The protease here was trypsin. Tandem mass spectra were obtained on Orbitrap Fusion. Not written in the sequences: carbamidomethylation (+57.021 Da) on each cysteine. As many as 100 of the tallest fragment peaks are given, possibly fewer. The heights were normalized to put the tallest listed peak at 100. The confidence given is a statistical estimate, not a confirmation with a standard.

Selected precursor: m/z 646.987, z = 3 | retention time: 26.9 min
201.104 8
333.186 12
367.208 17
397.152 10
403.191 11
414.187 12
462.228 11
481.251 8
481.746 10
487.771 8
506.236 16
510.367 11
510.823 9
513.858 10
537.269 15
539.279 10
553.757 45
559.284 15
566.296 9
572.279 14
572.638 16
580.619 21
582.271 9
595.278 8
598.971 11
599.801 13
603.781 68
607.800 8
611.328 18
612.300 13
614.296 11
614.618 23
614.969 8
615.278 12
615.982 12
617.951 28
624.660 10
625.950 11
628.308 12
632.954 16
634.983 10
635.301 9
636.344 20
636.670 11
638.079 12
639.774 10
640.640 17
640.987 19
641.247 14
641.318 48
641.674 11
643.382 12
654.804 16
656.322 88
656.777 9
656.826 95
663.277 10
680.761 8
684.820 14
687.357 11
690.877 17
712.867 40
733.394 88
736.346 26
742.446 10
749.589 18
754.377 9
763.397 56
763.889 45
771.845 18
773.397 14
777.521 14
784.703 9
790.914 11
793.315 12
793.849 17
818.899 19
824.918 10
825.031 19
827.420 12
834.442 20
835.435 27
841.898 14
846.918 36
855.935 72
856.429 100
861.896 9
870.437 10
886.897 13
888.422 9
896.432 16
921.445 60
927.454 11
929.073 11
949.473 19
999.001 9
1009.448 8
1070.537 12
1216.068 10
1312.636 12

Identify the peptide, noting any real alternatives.
PMGQTLPAGHDTPVFGASR
ID confidence: confident, 99%

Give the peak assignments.
201.104: a2, 333.186: y3, 367.208: y7^2, 397.152: b4-NH3, 414.187: b4, 537.269: y5, 559.284: PVFGAS internal, 572.279: y11^2, 595.278: b12-NH3^2, 603.781: b12^2, 607.800: y12^2, 628.308: b6, 636.344: y6, 640.987: precursor-H2O^3, 641.318: precursor-NH3^3, 656.322: y13^2, 656.826: y13^2 M+1, 712.867: y14^2, 733.394: y7, 754.377: y15-H2O^2, 763.397: y15^2, 818.899: y16-NH3^2, 827.420: y16^2, 834.442: y8, 846.918: y17-H2O^2, 855.935: y17^2, 856.429: y17^2 M+1, 921.445: y18^2, 949.473: y9